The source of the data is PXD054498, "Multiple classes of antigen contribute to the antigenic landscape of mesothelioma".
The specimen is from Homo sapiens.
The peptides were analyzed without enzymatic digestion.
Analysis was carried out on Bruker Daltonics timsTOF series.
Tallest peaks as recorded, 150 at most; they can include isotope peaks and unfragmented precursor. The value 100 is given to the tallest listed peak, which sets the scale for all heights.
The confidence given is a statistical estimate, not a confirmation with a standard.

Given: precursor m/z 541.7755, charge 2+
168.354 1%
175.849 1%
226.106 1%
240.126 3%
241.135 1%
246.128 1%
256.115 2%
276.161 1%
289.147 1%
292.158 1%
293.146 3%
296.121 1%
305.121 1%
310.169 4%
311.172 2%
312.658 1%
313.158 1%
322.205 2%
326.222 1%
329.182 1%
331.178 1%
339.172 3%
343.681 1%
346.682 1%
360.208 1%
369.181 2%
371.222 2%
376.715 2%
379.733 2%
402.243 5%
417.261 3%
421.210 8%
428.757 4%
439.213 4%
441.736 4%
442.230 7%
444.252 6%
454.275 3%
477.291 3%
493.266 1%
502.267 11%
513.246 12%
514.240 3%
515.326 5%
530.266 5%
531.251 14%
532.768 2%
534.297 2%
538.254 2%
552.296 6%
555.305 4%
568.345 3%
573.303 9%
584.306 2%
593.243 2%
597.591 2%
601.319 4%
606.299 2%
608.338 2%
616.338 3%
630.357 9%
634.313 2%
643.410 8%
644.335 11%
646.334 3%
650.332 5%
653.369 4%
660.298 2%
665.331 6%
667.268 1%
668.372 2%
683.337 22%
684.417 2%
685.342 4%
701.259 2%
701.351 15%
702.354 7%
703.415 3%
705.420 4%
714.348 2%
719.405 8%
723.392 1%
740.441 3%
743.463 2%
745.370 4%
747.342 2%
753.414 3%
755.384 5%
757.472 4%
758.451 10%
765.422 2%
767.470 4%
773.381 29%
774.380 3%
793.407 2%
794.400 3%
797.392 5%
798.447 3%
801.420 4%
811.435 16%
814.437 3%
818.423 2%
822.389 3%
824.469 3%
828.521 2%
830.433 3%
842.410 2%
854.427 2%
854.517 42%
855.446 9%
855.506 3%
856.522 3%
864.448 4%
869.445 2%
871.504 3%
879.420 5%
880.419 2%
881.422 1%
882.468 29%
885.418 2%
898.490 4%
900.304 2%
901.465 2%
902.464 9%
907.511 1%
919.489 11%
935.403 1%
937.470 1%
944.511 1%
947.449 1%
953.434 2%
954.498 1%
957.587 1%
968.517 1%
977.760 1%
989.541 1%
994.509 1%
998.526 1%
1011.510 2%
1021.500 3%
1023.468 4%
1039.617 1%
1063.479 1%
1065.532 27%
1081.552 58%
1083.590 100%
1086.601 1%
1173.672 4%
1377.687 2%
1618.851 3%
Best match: AEAKMLEKY (confident, 99%)
Modified residues: none; Intensity explained: 29%; Backbone bonds with an ion: 8 of 8; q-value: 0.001; Protein: Pre-rRNA-processing protein TSR1 homolog (TSR1, Q2NL82); Location: 467-475; Measured neutral mass: 1081.536 Da; Order not fixed by the main ion series: none
Matched peaks:
310.169,y2
439.213,y3
552.296,y4
683.337,y5
811.435,y6
882.468,y7
441.736,y7 2+
1011.510,y8
531.251,b5
644.335,b6
773.381,b7
901.465,b8
292.158,y2-H2O
293.146,y2-NH3
421.210,y3-H2O
534.297,y4-H2O
665.331,y5-H2O
793.407,y6-H2O
794.400,y6-NH3
864.448,y7-H2O
513.246,b5-H2O
514.240,b5-NH3
755.384,b7-H2O
442.230,b8-H2O 2+
616.338,a6
532.768,precursor-H2O 2+
311.172,internal EAK-H2O
329.182,internal EAK
331.178,internal AKM
371.222,internal LEK
444.252,internal AKML
502.267,internal KMLE
774.380,b7 13C